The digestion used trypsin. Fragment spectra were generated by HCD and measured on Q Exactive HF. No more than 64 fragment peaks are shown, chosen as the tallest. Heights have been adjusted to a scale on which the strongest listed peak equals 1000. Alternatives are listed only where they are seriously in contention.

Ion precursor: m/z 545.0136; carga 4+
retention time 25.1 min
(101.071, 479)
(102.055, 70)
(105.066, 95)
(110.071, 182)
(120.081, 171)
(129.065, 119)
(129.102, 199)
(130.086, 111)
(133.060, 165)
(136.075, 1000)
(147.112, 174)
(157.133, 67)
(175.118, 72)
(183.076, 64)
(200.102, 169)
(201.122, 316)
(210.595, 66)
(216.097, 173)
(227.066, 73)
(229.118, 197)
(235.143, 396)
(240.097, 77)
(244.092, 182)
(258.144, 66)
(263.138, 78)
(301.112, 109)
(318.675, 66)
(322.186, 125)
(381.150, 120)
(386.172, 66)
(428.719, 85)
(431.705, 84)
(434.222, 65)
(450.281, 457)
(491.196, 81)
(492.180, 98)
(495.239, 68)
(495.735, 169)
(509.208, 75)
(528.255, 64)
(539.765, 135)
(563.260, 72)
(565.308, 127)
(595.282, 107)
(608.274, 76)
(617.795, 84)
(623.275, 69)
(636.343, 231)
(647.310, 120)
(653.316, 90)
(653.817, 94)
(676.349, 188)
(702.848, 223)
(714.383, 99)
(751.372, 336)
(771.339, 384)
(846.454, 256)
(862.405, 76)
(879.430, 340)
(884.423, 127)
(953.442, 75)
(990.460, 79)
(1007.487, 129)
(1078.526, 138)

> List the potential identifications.
1. YVQHGADLSQAQQDADFRK (almost certain, 99%)

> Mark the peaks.
147.112 y(1), 450.281 y(3), 565.308 y(4), 636.343 y(5), 318.675 y(5)²⁺, 751.372 y(6), 879.430 y(7), 1007.487 y(8), 1078.526 y(9), 539.765 y(9)²⁺, 647.310 y(11)²⁺, 263.138 b(2), 528.255 b(4), 771.339 b(7), 386.172 b(7)²⁺, 884.423 b(8), 129.102 y(1)-H2O, 130.086 y(1)-NH3, 862.405 y(7)-NH3, 431.705 y(7)-NH3²⁺, 990.460 y(8)-NH3, 495.239 y(8)-H2O²⁺, 495.735 y(8)-NH3²⁺, 595.282 y(10)-NH3²⁺, 953.442 b(9)-H2O, 235.143 a(2), 129.065 internal GA, 200.102 internal QA, 201.122 internal LS, 216.097 internal SQ, 229.118 internal DL, 244.092 internal QD, 381.150 internal HGAD, 101.071 imm. Q, 110.071 imm. H, 120.081 imm. F, 136.075 imm. Y

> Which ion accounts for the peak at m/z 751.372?
m/z 751.372 is labelled y(6), which refers to the last 6 residues (DADFRK), charge 1+.